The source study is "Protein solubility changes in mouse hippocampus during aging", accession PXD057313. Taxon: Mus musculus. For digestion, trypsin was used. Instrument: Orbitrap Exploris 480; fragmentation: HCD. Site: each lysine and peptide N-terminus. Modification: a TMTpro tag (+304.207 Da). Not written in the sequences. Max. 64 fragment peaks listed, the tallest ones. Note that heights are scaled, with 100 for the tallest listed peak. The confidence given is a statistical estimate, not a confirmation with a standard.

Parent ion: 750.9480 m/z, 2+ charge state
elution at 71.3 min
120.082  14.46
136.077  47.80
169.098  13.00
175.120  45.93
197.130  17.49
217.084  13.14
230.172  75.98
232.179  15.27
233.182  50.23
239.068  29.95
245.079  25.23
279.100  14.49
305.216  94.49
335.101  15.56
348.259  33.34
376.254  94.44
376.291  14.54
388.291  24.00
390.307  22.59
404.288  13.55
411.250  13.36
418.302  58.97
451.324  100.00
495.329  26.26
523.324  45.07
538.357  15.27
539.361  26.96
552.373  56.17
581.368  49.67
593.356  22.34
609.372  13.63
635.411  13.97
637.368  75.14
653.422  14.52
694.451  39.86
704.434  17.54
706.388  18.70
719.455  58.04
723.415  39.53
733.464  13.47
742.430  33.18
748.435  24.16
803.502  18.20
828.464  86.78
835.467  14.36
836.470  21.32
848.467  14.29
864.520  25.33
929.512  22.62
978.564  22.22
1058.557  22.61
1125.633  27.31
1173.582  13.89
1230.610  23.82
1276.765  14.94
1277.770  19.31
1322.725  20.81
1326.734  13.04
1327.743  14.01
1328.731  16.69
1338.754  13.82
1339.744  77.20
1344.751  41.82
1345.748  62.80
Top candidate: AFNNPTTK
Chance of being right: 85%
Elemental formula: C55[13C]14H111N13[15N]4O19
Monoisotopic mass: 1499.8593 Da
Precursor mass error: +14.7 ppm
Cleavages seen: 6 of 7
Source protein: Ubiquitin carboxyl-terminal hydrolase 45 (Usp45, Q8K387)
Position in protein: 321-328
Taxon: Mus musculus
Neutral mass: 1499.881 Da
Ions assigned:
120.082  14.46 <imm(F)>
136.077  47.80 <?>
169.098  13.00 <?>
175.120  45.93 <?>
197.130  17.49 <?>
217.084  13.14 <?>
230.172  75.98 <?>
232.179  15.27 <?>
233.182  50.23 <?>
239.068  29.95 <?>
245.079  25.23 <?>
279.100  14.49 <?>
305.216  94.49 <whole tag>
335.101  15.56 <?>
348.259  33.34 <a_1>
376.254  94.44 <b_1>
376.291  14.54 <?>
388.291  24.00 <?>
390.307  22.59 <?>
404.288  13.55 <?>
411.250  13.36 <?>
418.302  58.97 <?>
451.324  100.00 <y_1>
495.329  26.26 <a_2>
523.324  45.07 <b_2>
538.357  15.27 <?>
539.361  26.96 <?>
552.373  56.17 <y_2>
581.368  49.67 <?>
593.356  22.34 <?>
609.372  13.63 <a_3>
635.411  13.97 <y_3-H2O>
637.368  75.14 <b_3>
653.422  14.52 <y_3>
694.451  39.86 <?>
704.434  17.54 <?>
706.388  18.70 <?>
719.455  58.04 <?>
723.415  39.53 <?>
733.464  13.47 <?>
742.430  33.18 <precursor-NH3(2+)>
748.435  24.16 <?>
803.502  18.20 <?>
828.464  86.78 <?>
835.467  14.36 <?>
836.470  21.32 <?>
848.467  14.29 <b_5>
864.520  25.33 <y_5>
929.512  22.62 <?>
978.564  22.22 <y_6>
1058.557  22.61 <?>
1125.633  27.31 <y_7>
1173.582  13.89 <?>
1230.610  23.82 <?>
1276.765  14.94 <?>
1277.770  19.31 <?>
1322.725  20.81 <?>
1326.734  13.04 <?>
1327.743  14.01 <?>
1328.731  16.69 <?>
1338.754  13.82 <?>
1339.744  77.20 <?>
1344.751  41.82 <?>
1345.748  62.80 <?>